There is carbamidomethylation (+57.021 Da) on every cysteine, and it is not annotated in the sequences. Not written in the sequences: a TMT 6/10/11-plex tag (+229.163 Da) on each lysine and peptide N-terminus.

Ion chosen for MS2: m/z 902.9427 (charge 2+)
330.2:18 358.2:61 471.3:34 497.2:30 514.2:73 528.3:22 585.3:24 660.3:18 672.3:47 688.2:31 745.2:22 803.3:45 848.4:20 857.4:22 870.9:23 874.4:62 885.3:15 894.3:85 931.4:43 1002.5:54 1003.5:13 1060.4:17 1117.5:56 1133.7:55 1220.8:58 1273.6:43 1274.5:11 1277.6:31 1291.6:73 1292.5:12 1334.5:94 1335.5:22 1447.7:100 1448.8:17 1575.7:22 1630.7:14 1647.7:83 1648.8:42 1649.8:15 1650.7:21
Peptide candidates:
  QLGCGWAMSAPGNAR | confident
PTMs: only the fixed ones
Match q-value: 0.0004
Protein match: Scavenger receptor cysteine-rich domain-containing protein DMBT1 (DMBT1, Q9UGM3)
Organism: Homo sapiens
Assigned peaks: 1447.7 is y(14)+, 1334.5 is y(13)+, 894.3 is parent-H2O++, 1291.6 is b(10)+, 514.2 is y(5)+, 874.4 is y(9)+, 358.2 is b(1)+, 1117.5 is y(11)+, 1133.7 is b(8)+, 1002.5 is b(7)+, 672.3 is y(7)+, 803.3 is y(8)+, 931.4 is b(6)+, 1273.6 is b(10)-H2O+, 471.3 is b(2)+, 1277.6 is y(12)+, 688.2 is b(4)+, 497.2 is y(5)-NH3+, 585.3 is y(6)+, 857.4 is y(9)-NH3+, 528.3 is b(3)+, 745.2 is b(5)+, 1335.5 is y(13)+ M+1, 330.2 is a(1)+, 660.3 is a(4)+, 1448.8 is y(14)+ M+1, 1060.4 is y(10)+, 1630.7 is b(14)+, 1003.5 is b(7)+ M+1, 1292.5 is b(10)+ M+1, 1274.5 is b(10)-H2O+ M+1

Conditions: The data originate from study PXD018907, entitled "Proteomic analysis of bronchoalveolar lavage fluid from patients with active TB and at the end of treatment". Origin (species): Homo sapiens. Conditions of this sample: material: bronchoalveolar lavage fluid supernatant; mixed groups: active TB pretreatment and end of treatment in one TMT set; extract: albumin and IgG depleted, C18 StageTip fractionated peptides; fraction: fraction 5. The digestion used trypsin. The peptide ions were fragmented by CID; the mass spectrometer was Orbitrap Fusion Lumos. Fragment tolerance: 0.5 m/z.